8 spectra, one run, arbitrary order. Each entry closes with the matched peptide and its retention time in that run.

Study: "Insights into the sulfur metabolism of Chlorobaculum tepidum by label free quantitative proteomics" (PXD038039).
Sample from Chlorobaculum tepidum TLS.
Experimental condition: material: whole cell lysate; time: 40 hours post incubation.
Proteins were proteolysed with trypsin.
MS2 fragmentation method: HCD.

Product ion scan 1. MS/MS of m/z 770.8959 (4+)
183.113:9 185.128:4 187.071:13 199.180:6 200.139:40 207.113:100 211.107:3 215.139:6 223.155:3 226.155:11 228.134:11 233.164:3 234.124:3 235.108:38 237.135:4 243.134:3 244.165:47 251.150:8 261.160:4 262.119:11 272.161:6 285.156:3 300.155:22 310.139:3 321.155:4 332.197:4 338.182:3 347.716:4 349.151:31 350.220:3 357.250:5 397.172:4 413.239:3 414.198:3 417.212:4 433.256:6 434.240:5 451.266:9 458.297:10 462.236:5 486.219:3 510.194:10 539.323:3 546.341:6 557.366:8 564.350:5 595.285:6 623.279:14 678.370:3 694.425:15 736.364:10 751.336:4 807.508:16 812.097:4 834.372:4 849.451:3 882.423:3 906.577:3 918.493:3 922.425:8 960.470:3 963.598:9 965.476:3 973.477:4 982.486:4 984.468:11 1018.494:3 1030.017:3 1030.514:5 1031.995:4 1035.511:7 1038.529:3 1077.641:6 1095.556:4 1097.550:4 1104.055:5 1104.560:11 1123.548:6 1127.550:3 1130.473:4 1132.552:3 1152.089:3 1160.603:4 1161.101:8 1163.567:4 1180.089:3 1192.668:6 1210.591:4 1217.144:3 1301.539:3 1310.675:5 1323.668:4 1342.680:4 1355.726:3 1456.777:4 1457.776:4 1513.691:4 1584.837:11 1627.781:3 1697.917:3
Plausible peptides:
- SFNIGEIIDQEHIGATYDNGVLHVTLPK 99%
Identified fragments:
207.113,a2
244.165,y2
200.139,internal-NI-CO
235.108,b2
349.151,b3
300.155,internal-IGE
807.508,y7
694.425,y6
187.071,internal-GE
262.119,internal-FN
226.155,y2-H2O
1104.560,y20++ iso1
228.134,internal-NI
1584.837,y15
510.194,internal-DQEH
458.297,y4
963.598,y9
451.266,internal-LHVT
251.150,internal-HI
1161.101,y21++ iso1
557.366,y5
1192.668,y11
1077.641,y10
215.139,internal-TL
1104.055,y20++
462.236,b4
434.240,a4
357.250,y3
1457.776,y13 iso1
237.135,internal-HV
1160.603,y21++
321.155,a3
1456.777,y13
347.716,y6++
1355.726,y12
350.220,internal-VLH
223.155,internal-HI-CO
1152.089,y21-NH3++
414.198,internal-NIGE
285.156,internal-NIG
243.134,internal-EI
1217.144,y22++
234.124,internal-FN-CO
1697.917,y16
413.239,internal-IGEI
678.370,y12++
486.219,internal-IDQE
539.323,y10++
338.182,internal-HVT
906.577,y8
RT (min): 171.0

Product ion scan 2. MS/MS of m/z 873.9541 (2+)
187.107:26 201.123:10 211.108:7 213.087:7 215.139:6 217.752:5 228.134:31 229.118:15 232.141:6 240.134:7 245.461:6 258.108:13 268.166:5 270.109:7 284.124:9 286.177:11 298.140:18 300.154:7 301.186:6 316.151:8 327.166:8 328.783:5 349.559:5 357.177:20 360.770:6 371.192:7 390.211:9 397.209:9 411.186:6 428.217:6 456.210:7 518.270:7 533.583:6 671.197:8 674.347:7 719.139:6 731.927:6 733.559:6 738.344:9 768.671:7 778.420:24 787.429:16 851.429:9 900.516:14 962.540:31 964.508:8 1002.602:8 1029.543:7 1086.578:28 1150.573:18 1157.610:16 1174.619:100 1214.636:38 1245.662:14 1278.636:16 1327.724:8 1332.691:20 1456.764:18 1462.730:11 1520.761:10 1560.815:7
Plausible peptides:
- SVVESAPDAIFIQTGGR 99%
Identified fragments:
1174.619,y11
962.540,y9
187.107,b2
778.420,y7
1332.691,y13
298.140,internal-VES-H2O
1157.610,y11-NH3
1245.662,y12
286.177,b3
390.211,y4
397.209,b4-H2O
284.124,internal-APD
316.151,internal-VES
1560.815,y15
518.270,y5
300.154,internal-DAI
232.141,y2
268.166,b3-H2O
Probable second peptide in the scan: VQELGAGEILLTSM(ox)DR/2 at m/z 874.45, with b2 228.134, b3 357.177, y6 738.344, y7 851.429, y8 964.508, y10 1150.573, y12 1278.636, y14 1520.761
RT (min): 122.8

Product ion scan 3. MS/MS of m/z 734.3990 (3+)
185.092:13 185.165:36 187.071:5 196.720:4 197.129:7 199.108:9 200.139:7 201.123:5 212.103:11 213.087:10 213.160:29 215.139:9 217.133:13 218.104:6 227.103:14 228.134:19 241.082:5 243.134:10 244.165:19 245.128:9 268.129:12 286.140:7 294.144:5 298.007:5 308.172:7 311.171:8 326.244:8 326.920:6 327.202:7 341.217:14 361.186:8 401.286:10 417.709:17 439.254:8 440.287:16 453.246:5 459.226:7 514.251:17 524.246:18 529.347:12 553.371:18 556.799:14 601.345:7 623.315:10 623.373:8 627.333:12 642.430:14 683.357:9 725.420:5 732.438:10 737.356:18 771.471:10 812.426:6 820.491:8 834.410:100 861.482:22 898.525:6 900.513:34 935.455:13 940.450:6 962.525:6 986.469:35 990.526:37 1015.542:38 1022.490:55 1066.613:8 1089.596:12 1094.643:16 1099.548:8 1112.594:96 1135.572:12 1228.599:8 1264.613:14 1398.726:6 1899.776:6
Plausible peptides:
- VILNLPSTVELSTPNVYADR 99%
Identified fragments:
834.410,y7
1022.490,y9
185.165,a2
213.160,b2
524.246,y4
553.371,b5
737.356,y6
417.709,y7++
514.251,internal-PSTVE
440.287,b4
341.217,internal-ILN
1264.613,y11
935.455,y8
268.129,internal-PST-H2O
627.333,internal-PSTVEL
1135.572,y10
623.315,y5
361.186,y3
311.171,internal-PNV
326.244,b3
820.491,b8-H2O
1066.613,b10
286.140,internal-PST
459.226,y8-H2O++
RT (min): 155.2

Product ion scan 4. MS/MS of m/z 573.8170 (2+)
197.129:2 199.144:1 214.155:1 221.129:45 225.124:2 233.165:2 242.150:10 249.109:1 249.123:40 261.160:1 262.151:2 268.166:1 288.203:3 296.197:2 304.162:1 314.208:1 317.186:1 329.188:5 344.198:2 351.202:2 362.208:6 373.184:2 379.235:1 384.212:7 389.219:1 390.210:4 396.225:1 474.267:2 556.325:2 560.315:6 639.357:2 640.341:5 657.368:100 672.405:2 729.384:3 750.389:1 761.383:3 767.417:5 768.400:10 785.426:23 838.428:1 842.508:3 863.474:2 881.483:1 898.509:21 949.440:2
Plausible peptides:
- TFIQPGIQSR 99%
Identified fragments:
657.368,y6
221.129,a2
249.123,b2
785.426,y7
898.509,y8
768.400,y7-NH3
242.150,internal-IQ
384.212,y7-H2O++
560.315,y5
362.208,b3
329.188,y6++
640.341,y6-NH3
767.417,y7-H2O
390.210,y3
262.151,y2
639.357,y6-H2O
233.165,internal-FI-CO
373.184,y3-NH3
344.198,b3-H2O
268.166,internal-PGI
389.219,internal-FIQ
396.225,internal-IQPG
214.155,internal-IQ-CO
881.483,y8-NH3
261.160,internal-FI
RT (min): 82.2

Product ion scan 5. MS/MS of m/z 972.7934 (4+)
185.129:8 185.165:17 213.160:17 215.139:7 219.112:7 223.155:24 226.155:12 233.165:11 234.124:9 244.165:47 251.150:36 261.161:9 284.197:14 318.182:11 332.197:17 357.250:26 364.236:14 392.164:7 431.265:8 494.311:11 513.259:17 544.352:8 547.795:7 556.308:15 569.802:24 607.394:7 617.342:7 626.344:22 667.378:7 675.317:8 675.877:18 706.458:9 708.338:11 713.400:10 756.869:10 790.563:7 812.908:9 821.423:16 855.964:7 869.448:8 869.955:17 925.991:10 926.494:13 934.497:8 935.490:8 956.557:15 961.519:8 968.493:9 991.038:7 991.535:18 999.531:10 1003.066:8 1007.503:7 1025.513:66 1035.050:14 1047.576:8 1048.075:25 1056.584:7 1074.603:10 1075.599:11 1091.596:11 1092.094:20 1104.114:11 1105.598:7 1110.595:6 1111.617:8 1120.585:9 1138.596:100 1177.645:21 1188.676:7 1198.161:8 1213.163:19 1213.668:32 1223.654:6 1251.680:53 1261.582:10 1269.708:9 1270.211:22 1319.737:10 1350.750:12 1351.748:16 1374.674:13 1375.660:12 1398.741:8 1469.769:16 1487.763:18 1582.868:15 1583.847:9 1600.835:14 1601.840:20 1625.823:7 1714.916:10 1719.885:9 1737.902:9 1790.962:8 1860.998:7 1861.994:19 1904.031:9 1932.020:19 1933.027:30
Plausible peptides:
- KSPM(ox)FTIFGLLVLAFLLINTYRVYDSYVLHLPK 99%
Identified fragments:
1138.596,b10
1025.513,b9
1251.680,b11
244.165,y2
251.150,internal-LH
1213.668,y20++ iso1
357.250,y3
569.802,b10++
223.155,internal-LH-CO
1270.211,y21++ iso1
626.344,b11++
1177.645,y19++
1213.163,y20++
675.877,b12++
213.160,internal-LV
332.197,internal-LAF
513.259,b9++
185.165,internal-LV-CO
821.423,b7
1351.748,b12 iso1
956.557,y8
364.236,internal-LHL
284.197,internal-GLL
1350.750,b12
226.155,y2-H2O
1075.599,b10-CH4SO iso1
708.338,b6
318.182,internal-IFG
494.311,y4
233.165,internal-IF-CO
1104.114,y18++
1074.603,b10-CH4SO
968.493,b8
261.161,internal-IF
1120.585,b10-H2O
1269.708,y21++
706.458,y6
934.497,y15++
185.129,internal-LA
431.265,internal-IFGL
1047.576,y17++
961.519,b9-CH4SO
1007.503,b9-H2O
219.112,internal-AF
617.342,b11-H2O++
607.394,y5
392.164,internal-PM(ox)F
215.139,internal-TI
991.038,y16++
1110.595,a10
RT (min): 196.7

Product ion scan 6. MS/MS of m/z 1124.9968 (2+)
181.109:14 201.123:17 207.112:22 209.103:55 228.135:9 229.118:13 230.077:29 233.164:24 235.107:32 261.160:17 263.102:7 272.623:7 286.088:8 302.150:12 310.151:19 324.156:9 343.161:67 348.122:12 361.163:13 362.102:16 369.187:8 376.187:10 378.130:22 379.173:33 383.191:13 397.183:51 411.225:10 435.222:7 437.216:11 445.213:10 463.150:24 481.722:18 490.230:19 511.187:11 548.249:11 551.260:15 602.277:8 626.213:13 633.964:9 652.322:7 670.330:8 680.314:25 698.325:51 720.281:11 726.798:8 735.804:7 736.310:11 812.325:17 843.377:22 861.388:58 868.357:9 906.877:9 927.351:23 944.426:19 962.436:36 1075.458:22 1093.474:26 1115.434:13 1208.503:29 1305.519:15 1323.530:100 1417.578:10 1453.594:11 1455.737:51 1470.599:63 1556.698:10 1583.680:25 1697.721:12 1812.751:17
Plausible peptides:
- HATSPGFYTMDDFLNDLFSA 99%
Identified fragments:
1323.530,b12
343.161,internal-LND
1470.599,b13
861.388,b8
209.103,b2
397.183,b4
698.325,b7
962.436,b9
379.173,b4-H2O
235.107,internal-FS
230.077,internal-ND
1208.503,b11
1093.474,b10
680.314,b7-H2O
1583.680,b14
463.150,internal-TMDD
233.164,internal-FL-CO
843.377,b8-H2O
378.130,internal-DDF
1075.458,b10-H2O
207.112,internal-FS-CO
310.151,b3
944.426,b9-H2O
490.230,internal-DFLN
1812.751,b16
201.123,internal-DL-CO
261.160,internal-FL
362.102,internal-MDD
551.260,b6
1305.519,b12-H2O
181.109,a2
229.118,internal-DL
302.150,internal-PGF
348.122,internal-TMD
1697.721,b15
511.187,internal-YTMD
736.310,b13++ iso1
376.187,internal-DFL
228.135,internal-LN
324.156,y3
906.877,b16++
670.330,a7
369.187,a4
726.798,b13-H2O++
263.102,internal-DF
735.804,b13++
RT (min): 192.0

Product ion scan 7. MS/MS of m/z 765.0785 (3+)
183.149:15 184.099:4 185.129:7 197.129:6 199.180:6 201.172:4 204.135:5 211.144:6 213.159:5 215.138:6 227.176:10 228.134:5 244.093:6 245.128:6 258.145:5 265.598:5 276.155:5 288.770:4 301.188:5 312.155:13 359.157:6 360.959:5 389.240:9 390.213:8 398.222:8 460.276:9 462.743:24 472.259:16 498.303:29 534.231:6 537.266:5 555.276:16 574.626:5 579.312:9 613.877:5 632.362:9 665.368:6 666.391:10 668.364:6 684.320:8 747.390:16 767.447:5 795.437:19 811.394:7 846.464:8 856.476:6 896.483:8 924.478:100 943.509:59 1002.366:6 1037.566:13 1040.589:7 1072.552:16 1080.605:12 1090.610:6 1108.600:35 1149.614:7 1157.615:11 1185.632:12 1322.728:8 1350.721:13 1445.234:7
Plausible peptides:
- LRIDPAEEIALEPVDTAAIEK 99%
Identified fragments:
924.478,b8
943.509,y9
1108.600,b10
498.303,b4
462.743,b8++
795.437,b7
1072.552,y10
747.390,y7
472.259,y9++
555.276,internal-PVDTAA
1350.721,b12
1037.566,b9
312.155,internal-PVD
1185.632,y11
1080.605,a10
666.391,b6
632.362,y6
460.276,y4
389.240,y3
1322.728,a12
896.483,a8
846.464,y8
398.222,b7++
185.129,internal-IA
359.157,internal-DTAA
197.129,internal-PV
276.155,y2
258.145,y2-H2O
RT (min): 147.1

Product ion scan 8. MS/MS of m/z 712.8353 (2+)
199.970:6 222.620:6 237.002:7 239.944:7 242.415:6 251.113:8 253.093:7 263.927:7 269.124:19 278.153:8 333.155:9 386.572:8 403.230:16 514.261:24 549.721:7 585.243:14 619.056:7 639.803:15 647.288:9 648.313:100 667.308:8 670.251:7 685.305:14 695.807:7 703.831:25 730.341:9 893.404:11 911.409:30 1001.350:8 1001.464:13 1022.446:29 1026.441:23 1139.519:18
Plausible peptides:
- ERIDSEYEVER 99%
Identified fragments:
648.313,y10++
911.409,y7
1022.446,b8
703.831,precursor-H2O++
514.261,b4
1026.441,y8
269.124,b2-NH3
1139.519,y9
403.230,y3
639.803,y10-NH3++
893.404,b7
730.341,b6
RT (min): 57.9